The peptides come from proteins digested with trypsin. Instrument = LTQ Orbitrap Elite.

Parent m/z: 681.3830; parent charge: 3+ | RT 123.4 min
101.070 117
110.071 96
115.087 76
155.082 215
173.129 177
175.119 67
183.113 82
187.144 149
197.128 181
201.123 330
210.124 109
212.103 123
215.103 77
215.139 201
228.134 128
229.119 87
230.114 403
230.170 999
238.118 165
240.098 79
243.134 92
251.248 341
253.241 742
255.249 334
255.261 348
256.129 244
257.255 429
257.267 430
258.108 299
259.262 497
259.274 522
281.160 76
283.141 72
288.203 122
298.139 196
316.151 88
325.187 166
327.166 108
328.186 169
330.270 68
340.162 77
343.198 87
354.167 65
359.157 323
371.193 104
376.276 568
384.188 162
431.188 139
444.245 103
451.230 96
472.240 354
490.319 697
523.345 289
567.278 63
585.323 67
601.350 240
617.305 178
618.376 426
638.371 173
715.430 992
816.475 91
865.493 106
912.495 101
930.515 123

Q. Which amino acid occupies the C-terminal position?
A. Lysine, i.e. K.

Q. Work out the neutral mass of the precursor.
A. Taking the proton mass 1.00728 off the m/z and then multiplying by 3 gives 2041.127 Da.

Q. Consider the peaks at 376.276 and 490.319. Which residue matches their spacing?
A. Measured gap 114.043 versus residue mass 114.043: a match to asparagine (N).

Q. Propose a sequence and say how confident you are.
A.
1. ITQEIVDISLNTPQNK[TMT6plex] (confidence 0.99)

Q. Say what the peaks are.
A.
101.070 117 imm Q
110.071 96 ?
115.087 76 ?
155.082 215 ?
173.129 177 ?
175.119 67 ?
183.113 82 ?
187.144 149 a2+
197.128 181 b2-H2O+
201.123 330 ?
210.124 109 ?
212.103 123 ?
215.103 77 ?
215.139 201 b2+
228.134 128 ?
229.119 87 ?
230.114 403 ?
230.170 999 cleaved tag
238.118 165 ?
240.098 79 ?
243.134 92 ?
251.248 341 ?
253.241 742 ?
255.249 334 ?
255.261 348 ?
256.129 244 ?
257.255 429 ?
257.267 430 ?
258.108 299 ?
259.262 497 ?
259.274 522 ?
281.160 76 ?
283.141 72 ?
288.203 122 ?
298.139 196 internal-DIS-H2O
316.151 88 internal-DIS
325.187 166 b3-H2O+
327.166 108 internal-TPQ
328.186 169 internal-IVD
330.270 68 ?
340.162 77 internal-PQN
343.198 87 b3+
354.167 65 ?
359.157 323 internal-TQE
371.193 104 internal-QEI
376.276 568 y1+
384.188 162 ?
431.188 139 ?
444.245 103 a4+
451.230 96 ?
472.240 354 b4+
490.319 697 y2+
523.345 289 ?
567.278 63 ?
585.323 67 b5+
601.350 240 y3-NH3+
617.305 178 ?
618.376 426 y3+
638.371 173 ?
715.430 992 y4+
816.475 91 y5+
865.493 106 ?
912.495 101 b8+
930.515 123 y6+

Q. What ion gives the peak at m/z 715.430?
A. m/z 715.430 corresponds to y4+, i.e. the last 4 residues (PQNK), charge 1+.

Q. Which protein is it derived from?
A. Uncharacterized protein (MGAL_10B092382B, A0A8B6HP92), residues 1064 to 1079.

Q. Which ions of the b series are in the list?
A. b2, b3, b4, b5 and b8.

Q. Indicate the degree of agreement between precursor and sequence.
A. The error is +0.7 ppm, given a calculated m/z of 681.3826.